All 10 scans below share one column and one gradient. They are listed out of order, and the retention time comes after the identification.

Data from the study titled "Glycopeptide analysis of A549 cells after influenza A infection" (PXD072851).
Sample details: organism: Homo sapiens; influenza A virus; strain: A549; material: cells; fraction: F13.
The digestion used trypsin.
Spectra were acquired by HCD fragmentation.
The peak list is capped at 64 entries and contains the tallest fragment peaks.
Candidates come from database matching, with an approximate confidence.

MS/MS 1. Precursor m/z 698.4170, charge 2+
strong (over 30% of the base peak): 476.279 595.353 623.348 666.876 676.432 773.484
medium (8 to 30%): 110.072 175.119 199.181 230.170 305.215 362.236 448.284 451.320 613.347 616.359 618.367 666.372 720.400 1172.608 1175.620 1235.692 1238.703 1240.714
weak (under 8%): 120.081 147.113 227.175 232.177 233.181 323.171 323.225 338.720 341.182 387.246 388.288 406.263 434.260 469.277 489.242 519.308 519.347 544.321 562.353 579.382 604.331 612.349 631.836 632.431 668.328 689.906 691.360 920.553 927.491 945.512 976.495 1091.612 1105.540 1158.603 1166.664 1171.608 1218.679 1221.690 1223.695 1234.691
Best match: (tmtpro)-GNFPPQK(tmtpro) 99%
Peak identities: 773.484: y4 | 623.348: b3 | 595.353: a3 | 476.279: b2 | 676.432: y3 | 451.320: y1 | 305.215: whole tag | 362.236: b1 | 448.284: a2 | 720.400: b4 | 920.553: y5 | 579.382: y2 | 387.246: y4++ | 945.512: b6 | 323.171: internal PPQ | 689.906: parent-NH3++ | 562.353: y2-NH3 | 120.081: imm F
tR = 40.1 min

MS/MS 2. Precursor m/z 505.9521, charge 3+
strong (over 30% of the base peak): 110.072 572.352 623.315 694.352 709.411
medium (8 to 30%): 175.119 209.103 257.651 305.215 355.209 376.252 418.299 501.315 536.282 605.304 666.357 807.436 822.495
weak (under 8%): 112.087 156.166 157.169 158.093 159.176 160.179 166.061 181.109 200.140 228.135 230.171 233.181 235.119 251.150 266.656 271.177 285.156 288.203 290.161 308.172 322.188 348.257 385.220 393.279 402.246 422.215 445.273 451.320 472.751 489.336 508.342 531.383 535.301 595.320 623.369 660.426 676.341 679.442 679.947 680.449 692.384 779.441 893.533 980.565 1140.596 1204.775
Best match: (tmtpro)-AC(cam)SAIHAVNLR 99%
Peak identities: 110.072: imm H | 572.352: y5 | 694.352: b4 | 709.411: y6 | 623.315: b3 | 501.315: y4 | 355.209: y6++ | 175.119: y1 | 807.436: b5 | 666.357: a4 | 376.252: b1 | 209.103: internal HA | 536.282: b2 | 605.304: b3-H2O | 822.495: y7 | 305.215: whole tag | 676.341: b4-H2O | 181.109: internal HA-CO | 385.220: y3-NH3 | 402.246: y3 | 1140.596: y10 | 285.156: internal AVN | 980.565: y9 | 692.384: y6-NH3 | 472.751: b6++ | 595.320: a3 | 893.533: y8 | 158.093: y1-NH3 | 271.177: y2-NH3 | 779.441: a5 | 422.215: internal HAVN | 308.172: internal HAV | 200.140: internal NL-CO | 288.203: y2 | 322.188: internal AIH | 251.150: internal IH | 348.257: a1 | 228.135: internal NL | 112.087: imm R-NH3
tR = 41.6 min

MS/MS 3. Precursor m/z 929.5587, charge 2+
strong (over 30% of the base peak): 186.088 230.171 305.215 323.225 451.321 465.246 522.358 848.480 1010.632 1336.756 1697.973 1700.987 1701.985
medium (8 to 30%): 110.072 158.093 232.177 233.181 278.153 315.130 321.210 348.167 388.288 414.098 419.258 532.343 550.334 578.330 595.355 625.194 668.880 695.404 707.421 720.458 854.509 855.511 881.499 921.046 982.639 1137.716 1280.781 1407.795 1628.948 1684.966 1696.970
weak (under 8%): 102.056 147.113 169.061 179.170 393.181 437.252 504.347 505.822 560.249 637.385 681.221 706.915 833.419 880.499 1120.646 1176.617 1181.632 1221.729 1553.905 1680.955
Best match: (tmtpro)-C(cam)IK(tmtpro)PNDAK(tmtpro) 99%
Peak identities: 848.480: y5 | 1010.632: b3 | 522.358: y2 | 305.215: whole tag | 1336.756: b6 | 451.321: y1 | 465.246: b1 | 578.330: b2 | 982.639: a3 | 1280.781: y6 | 668.880: b6++ | 550.334: a2 | 1407.795: b7 | 921.046: parent-NH3++ | 637.385: y3 | 1221.729: b5 | 504.347: y2-H2O | 437.252: a1
tR = 34.7 min

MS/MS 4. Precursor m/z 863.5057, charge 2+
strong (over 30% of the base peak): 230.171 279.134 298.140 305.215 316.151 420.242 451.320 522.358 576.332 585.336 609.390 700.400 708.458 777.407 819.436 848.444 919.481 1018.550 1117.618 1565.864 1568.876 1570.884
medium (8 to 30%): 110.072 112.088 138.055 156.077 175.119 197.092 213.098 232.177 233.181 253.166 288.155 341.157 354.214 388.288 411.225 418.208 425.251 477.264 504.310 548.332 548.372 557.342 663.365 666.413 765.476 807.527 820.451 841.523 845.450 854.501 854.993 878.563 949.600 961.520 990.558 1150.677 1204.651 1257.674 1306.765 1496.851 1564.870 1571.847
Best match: (tmtpro)-DGVSNAAVVSAK(tmtpro) 99%
Peak identities: 609.390: y3 | 919.481: b7 | 1018.550: b8 | 451.320: y1 | 708.458: y4 | 420.242: b1 | 848.444: b6 | 1117.618: b9 | 576.332: b3 | 522.358: y2 | 305.215: whole tag | 777.407: b5 | 477.264: b2 | 548.332: a3 | 807.527: y5 | 878.563: y6 | 663.365: b4 | 1150.677: y9 | 1306.765: y11 | 854.993: parent-NH3++ | 949.600: y7 | 1204.651: b10 | 854.501: parent-H2O++ | 820.451: a6 | 990.558: a8 | 1257.674: b11-H2O
tR = 44.9 min

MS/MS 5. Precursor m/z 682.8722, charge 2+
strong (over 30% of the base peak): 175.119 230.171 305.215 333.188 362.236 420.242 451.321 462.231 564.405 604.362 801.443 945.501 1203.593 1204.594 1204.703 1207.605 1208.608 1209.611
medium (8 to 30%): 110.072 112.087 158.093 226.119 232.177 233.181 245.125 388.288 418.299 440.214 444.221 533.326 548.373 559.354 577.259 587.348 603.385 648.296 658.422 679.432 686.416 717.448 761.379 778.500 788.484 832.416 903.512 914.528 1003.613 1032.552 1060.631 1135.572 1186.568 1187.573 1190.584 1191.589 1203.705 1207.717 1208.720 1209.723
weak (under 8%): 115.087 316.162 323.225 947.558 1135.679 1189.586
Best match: (tmtpro)-DLALADEASR 99%
Peak identities: 462.231: y4 | 945.501: y9 | 175.119: y1 | 420.242: b1 | 305.215: whole tag | 604.362: b3 | 333.188: y3 | 903.512: b6 | 717.448: b4 | 245.125: y2-NH3 | 832.416: y8 | 444.221: y4-H2O | 533.326: b2 | 158.093: y1-NH3 | 761.379: y7 | 648.296: y6 | 112.087: imm R-NH3 | 1032.552: b7 | 788.484: b5 | 577.259: y5 | 316.162: y3-NH3
Further peaks fit a co-eluting peptide: (tmtpro)-GPQIDVK(tmtpro) (2+), giving 451.321: y1 | 587.348: b3 | 778.500: y4 | 914.528: b6 | 1003.613: y6
tR = 48.4 min

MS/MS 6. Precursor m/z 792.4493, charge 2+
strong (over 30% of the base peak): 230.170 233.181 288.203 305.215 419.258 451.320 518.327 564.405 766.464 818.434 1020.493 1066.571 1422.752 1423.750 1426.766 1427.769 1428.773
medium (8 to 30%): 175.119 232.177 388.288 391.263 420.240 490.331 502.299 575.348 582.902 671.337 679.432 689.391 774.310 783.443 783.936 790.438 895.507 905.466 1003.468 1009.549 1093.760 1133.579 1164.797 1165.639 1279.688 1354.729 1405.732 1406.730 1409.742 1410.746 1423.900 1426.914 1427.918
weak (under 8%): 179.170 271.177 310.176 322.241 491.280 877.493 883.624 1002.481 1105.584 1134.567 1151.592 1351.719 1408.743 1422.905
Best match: (tmtpro)-NVGNESDIK(tmtpro) 99%
Peak identities: 451.320: y1 | 419.258: b1 | 1020.493: b7 | 564.405: y2 | 518.327: b2 | 305.215: whole tag | 1066.571: y7 | 766.464: y4 | 818.434: b5 | 1133.579: b8 | 490.331: a2 | 783.936: parent-NH3++ | 689.391: b4 | 679.432: y3 | 1165.639: y8 | 575.348: b3 | 905.466: b6 | 895.507: y5 | 391.263: a1 | 783.443: parent-H2O++ | 1003.468: b7-NH3 | 790.438: a5 | 1009.549: y6 | 1105.584: a8 | 877.493: y5-H2O | 1002.481: b7-H2O
tR = 35.3 min

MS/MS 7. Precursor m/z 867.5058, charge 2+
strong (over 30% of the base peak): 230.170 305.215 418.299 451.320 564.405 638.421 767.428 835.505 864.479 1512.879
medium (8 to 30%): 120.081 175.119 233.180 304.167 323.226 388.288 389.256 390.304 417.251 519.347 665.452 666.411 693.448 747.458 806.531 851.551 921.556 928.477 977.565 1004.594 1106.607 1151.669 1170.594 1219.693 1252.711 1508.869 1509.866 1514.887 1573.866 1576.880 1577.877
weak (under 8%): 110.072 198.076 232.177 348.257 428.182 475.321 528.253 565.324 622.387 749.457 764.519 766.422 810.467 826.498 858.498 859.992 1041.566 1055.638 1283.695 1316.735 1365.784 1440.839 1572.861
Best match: (tmtpro)-LTFM(ox)DLELK(tmtpro) 99%
Peak identities: 835.505: parent-CH4SO++ | 451.320: y1 | 418.299: b1 | 564.405: y2 | 305.215: whole tag | 864.479: b5-CH4SO | 638.421: a3 | 806.531: y4 | 1106.607: b7-CH4SO | 519.347: b2 | 390.304: a1 | 693.448: y3 | 928.477: b5 | 1252.711: y8-CH4SO | 1004.594: y6-CH4SO | 666.411: b3 | 921.556: y5 | 977.565: b6-CH4SO | 1219.693: b8-CH4SO | 1151.669: y7-CH4SO | 120.081: imm F | 1041.566: b6 | 749.457: b4-CH4SO | 858.498: parent-H2O++ | 1283.695: b8
tR = 105.4 min

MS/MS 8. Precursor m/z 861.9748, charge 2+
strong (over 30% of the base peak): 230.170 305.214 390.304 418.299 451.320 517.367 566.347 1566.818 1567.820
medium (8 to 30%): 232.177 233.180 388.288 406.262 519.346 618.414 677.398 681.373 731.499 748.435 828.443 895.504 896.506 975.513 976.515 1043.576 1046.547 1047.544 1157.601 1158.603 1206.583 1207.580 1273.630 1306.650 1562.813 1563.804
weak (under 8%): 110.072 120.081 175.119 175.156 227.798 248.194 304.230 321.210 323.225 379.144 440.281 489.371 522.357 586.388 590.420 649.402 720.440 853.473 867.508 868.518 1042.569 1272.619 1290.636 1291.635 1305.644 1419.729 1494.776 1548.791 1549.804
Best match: (tmtpro)-LVC(cam)AFFDDK(tmtpro) 99%
Peak identities: 418.299: b1 | 451.320: y1 | 305.214: whole tag | 517.367: b2 | 390.304: a1 | 566.347: y2 | 677.398: b3 | 748.435: b4 | 828.443: y4 | 681.373: y3 | 896.506: b5 13C | 895.504: b5 | 975.513: y5 | 1047.544: y6 13C | 1157.601: b7 | 1206.583: y7 | 1046.547: y6 | 120.081: imm F | 489.371: a2 | 379.144: internal C(cam)AF | 868.518: a5 13C | 867.508: a5 | 1272.619: b8 | 649.402: a3 | 720.440: a4 | 1305.644: y8 | 1042.569: b6
tR = 109.9 min

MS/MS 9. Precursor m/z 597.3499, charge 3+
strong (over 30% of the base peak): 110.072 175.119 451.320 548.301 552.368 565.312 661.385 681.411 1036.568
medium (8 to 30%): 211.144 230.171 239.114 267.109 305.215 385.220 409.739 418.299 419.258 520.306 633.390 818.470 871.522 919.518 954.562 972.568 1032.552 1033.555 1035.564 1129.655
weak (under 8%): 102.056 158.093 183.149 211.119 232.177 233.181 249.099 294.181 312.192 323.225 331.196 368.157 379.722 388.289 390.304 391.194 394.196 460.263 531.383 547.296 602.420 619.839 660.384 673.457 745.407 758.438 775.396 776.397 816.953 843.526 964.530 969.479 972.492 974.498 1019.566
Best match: (tmtpro)-NELPLTHETK(tmtpro) 99%
Peak identities: 661.385: b3 | 110.072: imm H | 548.301: b2 | 552.368: y2 | 681.411: y3 | 451.320: y1 | 818.470: y4 | 239.114: internal TH | 871.522: b5 | 305.215: whole tag | 409.739: y4++ | 633.390: a3 | 419.258: b1 | 267.109: internal HE | 972.568: b6 | 954.562: b6-H2O | 520.306: a2 | 919.518: y5 | 1129.655: y7 | 211.144: internal LP | 758.438: b4 | 294.181: internal PLT-H2O | 183.149: internal LP-CO | 312.192: internal PLT | 843.526: a5 | 368.157: internal THE | 619.839: b8++ | 211.119: internal TH-CO | 102.056: imm E | 460.263: y5++ | 249.099: internal HE-H2O
tR = 45.7 min

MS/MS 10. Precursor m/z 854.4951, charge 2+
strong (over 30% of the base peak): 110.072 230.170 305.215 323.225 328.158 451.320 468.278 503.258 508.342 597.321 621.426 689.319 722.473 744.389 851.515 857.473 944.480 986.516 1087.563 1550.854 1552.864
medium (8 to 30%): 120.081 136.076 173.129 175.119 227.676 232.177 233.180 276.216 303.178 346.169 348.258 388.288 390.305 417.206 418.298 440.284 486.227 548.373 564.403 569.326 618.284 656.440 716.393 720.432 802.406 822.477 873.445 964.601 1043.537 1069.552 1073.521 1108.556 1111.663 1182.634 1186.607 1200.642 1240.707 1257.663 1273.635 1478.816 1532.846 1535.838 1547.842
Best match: (tmtpro)-YEFLETLGK(tmtpro) 99%
Peak identities: 508.342: y2 | 305.215: whole tag | 744.389: b3 | 597.321: b2 | 986.516: b5 | 451.320: y1 | 468.278: b1 | 621.426: y3 | 857.473: b4 | 1087.563: b6 | 722.473: y4 | 851.515: y5 | 440.284: a1 | 1069.552: b6-H2O | 964.601: y6 | 716.393: a3 | 1182.634: b7-H2O | 1257.663: b8 | 1200.642: b7 | 1111.663: y7 | 569.326: a2 | 120.081: imm F | 1240.707: y8 | 136.076: imm Y
tR = 104.5 min